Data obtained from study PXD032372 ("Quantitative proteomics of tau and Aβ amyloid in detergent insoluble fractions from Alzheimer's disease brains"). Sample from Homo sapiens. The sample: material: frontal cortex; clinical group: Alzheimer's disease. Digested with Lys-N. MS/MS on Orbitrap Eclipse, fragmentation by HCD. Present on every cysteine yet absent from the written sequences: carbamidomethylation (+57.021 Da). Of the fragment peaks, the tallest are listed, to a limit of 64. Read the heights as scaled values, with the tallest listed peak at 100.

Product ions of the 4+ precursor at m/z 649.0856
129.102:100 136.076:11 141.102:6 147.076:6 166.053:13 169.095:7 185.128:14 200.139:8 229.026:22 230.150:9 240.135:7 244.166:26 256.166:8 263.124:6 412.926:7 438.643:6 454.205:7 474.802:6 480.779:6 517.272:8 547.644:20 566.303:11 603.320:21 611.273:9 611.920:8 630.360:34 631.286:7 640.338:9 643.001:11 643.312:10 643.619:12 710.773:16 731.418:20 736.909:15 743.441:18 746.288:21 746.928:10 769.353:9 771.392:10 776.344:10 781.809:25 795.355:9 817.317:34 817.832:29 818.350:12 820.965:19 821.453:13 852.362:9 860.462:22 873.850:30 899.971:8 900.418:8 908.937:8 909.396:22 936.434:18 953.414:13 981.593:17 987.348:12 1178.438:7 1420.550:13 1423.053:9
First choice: KSGSSSSSSGTPASQLYPQSRGLVPK (prob. 0.60)
Labelled peaks: 129.102 = y1-H2O, 136.076 = imm. Y, 244.166 = y2, 547.644 = y15^3, 736.909 = y13^2, 795.355 = b9, 820.965 = y15^2, 852.362 = b10, 953.414 = b11, 981.593 = y9